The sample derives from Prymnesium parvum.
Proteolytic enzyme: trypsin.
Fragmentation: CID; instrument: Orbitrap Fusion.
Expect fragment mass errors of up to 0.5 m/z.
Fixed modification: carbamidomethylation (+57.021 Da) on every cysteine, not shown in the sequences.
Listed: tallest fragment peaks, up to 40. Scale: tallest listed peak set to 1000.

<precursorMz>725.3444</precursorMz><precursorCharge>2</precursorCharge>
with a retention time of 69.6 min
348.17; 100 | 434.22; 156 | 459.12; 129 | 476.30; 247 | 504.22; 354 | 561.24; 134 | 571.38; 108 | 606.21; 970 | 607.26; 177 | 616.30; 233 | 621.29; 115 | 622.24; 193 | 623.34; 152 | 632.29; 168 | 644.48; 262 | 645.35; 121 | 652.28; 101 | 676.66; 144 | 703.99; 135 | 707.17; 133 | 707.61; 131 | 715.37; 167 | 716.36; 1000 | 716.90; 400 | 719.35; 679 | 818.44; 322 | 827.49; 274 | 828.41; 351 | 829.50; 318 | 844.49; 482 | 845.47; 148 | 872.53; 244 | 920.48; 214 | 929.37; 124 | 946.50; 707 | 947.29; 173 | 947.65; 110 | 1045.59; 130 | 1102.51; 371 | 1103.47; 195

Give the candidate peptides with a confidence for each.
FAEGVQVLGDDGDK [99%]

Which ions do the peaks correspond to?
precursor-H2O++ (716.36) | y6 (606.21) | y9 (946.50) | y7 (719.35) | b8 (844.49) | y11 (1102.51) | b5 (504.22) | y8 (818.44) | b8-NH3 (827.49) | a5 (476.30) | y12++ (616.30) | y11 13C (1103.47) | y6 13C (607.26) | b6 (632.29) | y4 (434.22) | b8 13C (845.47) | y10 (1045.59) | b3 (348.17)

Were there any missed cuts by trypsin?
Missed cleavages: none.

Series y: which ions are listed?
y4, y6, y7, y8, y9, y10, y11 and y12.

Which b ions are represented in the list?
b3, b5, b6 and b8.